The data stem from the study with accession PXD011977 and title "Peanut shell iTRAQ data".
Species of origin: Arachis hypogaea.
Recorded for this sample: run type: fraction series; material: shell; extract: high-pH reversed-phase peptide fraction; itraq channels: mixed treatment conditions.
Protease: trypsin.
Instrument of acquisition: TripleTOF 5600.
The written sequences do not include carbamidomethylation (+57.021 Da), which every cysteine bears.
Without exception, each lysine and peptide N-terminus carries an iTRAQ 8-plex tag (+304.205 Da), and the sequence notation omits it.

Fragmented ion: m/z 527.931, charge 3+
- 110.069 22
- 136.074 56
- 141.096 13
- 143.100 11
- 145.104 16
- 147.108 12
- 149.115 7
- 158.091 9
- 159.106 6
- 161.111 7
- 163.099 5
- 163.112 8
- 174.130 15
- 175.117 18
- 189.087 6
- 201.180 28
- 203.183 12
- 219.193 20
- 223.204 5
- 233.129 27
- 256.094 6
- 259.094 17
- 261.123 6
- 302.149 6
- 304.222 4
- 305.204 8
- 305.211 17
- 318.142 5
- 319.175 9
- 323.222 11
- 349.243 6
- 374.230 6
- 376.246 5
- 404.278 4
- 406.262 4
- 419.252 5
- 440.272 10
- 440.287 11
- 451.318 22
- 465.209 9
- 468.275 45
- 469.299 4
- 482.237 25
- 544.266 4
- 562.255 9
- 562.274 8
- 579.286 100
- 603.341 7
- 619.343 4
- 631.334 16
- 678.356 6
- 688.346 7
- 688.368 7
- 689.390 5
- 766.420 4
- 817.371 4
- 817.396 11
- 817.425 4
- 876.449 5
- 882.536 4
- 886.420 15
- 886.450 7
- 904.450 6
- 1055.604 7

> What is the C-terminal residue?
Arginine (R)

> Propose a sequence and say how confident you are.
YYGESVPYGSR [high, 99%]

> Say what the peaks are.
m/z 175.117: y_1
m/z 319.175: y_3
m/z 482.237: y_4
m/z 579.286: y_5
m/z 678.356: y_6
m/z 468.275: b_1
m/z 631.334: b_2
m/z 688.368: b_3
m/z 817.396: b_4
m/z 904.450: b_5
m/z 158.091: y_1-NH3
m/z 302.149: y_3-NH3
m/z 465.209: y_4-NH3
m/z 562.255: y_5-NH3
m/z 886.420: b_5-H2O
m/z 440.287: a_1
m/z 603.341: a_2
m/z 233.129: PY-CO internal
m/z 261.123: PY internal
m/z 318.142: PYG internal
m/z 136.074: imm. Y
m/z 305.211: intact tag

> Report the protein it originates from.
Lysosomal Pro-X carboxypeptidase (Ahy_B01g053196, A0A445ARC0), residues 140 to 150.

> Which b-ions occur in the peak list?
b1, b2, b3, b4 and b5.

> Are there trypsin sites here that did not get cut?
No.

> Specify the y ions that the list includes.
y1, y3, y4, y5 and y6.